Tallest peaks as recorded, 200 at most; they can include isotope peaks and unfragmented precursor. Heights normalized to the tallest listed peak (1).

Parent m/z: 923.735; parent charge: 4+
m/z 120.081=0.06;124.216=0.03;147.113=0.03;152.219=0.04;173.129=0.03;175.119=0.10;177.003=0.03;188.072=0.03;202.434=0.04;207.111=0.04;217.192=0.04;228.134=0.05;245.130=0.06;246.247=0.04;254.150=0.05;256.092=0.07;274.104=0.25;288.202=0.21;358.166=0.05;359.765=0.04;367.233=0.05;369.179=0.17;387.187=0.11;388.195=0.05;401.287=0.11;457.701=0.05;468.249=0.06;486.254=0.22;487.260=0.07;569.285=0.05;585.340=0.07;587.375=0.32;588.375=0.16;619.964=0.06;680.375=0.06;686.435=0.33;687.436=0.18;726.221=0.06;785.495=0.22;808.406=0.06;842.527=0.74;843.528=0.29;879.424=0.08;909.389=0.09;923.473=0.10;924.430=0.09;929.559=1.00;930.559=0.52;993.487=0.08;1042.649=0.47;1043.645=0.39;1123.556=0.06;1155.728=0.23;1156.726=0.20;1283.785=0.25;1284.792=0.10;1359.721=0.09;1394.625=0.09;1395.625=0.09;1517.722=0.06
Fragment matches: y1 +R = 175.119 | y2 +I = 288.202 | y3 +L = 401.287 | y5 +VW = 686.435 | y6 +V = 785.495 | y7 +G = 842.527 | y8 +S = 929.559 | y9 +L = 1042.649 | y10 +L = 1155.728 | y11 +Q = 1283.785 | b3 +DGT = 274.104 | b4 +L = 387.187 | b5 +V = 486.254 | b13 = 1394.625 | b3-H2O = 256.092 | b4-H2O = 369.179 | b5-H2O = 468.249 | internal-VQ = 228.134 | internal-PF = 245.130 | internal-PFVQL = 585.340 | F immonium = 120.081 | b5 M+1 = 487.260 | y5 M+1 = 687.436 | y7 M+1 = 843.528 | y8 M+1 = 930.559 | y9 M+1 = 1043.645 | y10 M+1 = 1156.726 | y11 M+1 = 1284.792 | b13 M+1 = 1395.625
Hits:
1) DGTLVTGYLSEEEVLDTENPFVQLLSGVVWLIR	0.90
Calculated mass: 3690.9033 Da; Matched intensity: 76%; Protein match: N-acetylglucosamine-1-phosphodiester alpha-N-acetylglucosaminidase (NAGPA, Q9UK23); Protein's organism: Homo sapiens; Neutral mass: 3690.911 Da

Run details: Derived from Homo sapiens. Proteolysis was carried out with trypsin. Peptide fragmentation: HCD.